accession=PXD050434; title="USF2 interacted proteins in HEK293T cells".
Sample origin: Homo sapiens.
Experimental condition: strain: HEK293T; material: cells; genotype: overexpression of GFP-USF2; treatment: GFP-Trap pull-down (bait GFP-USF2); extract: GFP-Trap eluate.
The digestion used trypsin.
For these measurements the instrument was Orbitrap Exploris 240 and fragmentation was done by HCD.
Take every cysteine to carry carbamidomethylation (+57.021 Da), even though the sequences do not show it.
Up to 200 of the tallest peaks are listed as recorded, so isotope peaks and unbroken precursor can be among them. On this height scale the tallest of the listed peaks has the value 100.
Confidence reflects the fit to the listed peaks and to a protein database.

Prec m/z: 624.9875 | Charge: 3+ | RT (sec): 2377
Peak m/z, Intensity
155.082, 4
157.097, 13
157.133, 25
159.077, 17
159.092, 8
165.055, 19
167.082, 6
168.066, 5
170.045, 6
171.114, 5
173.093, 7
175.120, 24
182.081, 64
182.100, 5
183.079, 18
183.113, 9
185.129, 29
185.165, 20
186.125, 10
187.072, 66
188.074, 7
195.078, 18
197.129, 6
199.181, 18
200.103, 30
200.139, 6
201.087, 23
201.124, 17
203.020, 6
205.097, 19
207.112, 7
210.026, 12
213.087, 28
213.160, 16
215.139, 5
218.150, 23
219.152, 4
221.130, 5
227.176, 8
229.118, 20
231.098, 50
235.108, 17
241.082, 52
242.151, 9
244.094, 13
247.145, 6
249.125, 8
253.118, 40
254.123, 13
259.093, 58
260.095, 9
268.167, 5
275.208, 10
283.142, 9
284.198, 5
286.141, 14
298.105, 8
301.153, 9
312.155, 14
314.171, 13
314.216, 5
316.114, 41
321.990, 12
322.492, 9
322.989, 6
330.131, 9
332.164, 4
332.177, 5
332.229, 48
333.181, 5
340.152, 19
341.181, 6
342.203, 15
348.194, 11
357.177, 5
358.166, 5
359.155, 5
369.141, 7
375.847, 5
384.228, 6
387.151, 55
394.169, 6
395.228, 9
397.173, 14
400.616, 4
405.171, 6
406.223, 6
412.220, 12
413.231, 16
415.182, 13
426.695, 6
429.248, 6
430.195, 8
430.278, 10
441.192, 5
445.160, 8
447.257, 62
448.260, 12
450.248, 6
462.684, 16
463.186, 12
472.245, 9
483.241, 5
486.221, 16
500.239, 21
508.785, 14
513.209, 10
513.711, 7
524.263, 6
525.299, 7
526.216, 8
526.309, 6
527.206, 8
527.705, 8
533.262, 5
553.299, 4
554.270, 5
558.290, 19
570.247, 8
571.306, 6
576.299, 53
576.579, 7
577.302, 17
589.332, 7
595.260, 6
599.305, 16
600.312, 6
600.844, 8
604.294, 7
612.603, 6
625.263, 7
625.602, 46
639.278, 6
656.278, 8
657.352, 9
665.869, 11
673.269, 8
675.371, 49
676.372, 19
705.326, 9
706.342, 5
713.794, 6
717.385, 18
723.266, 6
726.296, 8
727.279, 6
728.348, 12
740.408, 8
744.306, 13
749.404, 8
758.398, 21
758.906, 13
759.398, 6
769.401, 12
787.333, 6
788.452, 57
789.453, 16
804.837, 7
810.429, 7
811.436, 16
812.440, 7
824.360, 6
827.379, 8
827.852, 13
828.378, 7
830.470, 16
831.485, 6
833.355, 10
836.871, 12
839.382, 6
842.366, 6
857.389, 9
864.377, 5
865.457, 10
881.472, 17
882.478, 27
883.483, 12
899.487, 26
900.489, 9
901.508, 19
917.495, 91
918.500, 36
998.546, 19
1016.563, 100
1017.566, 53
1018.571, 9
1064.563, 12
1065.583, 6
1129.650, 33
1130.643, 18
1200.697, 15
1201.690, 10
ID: AEEQGTQLWDPTKNKK
Match probability: 0.90
Formula: C81H129N23O28; Theoretical neutral mass: 1871.9377 Da; Cleavages seen: 6 of 15; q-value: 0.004; Protein match: TOMM20-like protein 1 (TOMM20L, Q6UXN7); Protein's organism: Homo sapiens; Order not shown by the fragments: A1-E2, Q4-Q7, D10-N14
Peak assignments:
- 159.092: imm(W)
- 173.093: a2
- 183.079: b2-H2O
- 201.087: b2
- 275.208: y2
- 330.131: b3
- 508.785: y8^2
- 726.296: b7-H2O
- 727.279: b7-NH3
- 744.306: b7
- 830.470: y7
- 839.382: b8-H2O
- 857.389: b8
- 998.546: y8-H2O
- 1016.563: y8
- 1017.566: y8 iso1
- 1018.571: y8 iso2
- 1129.650: y9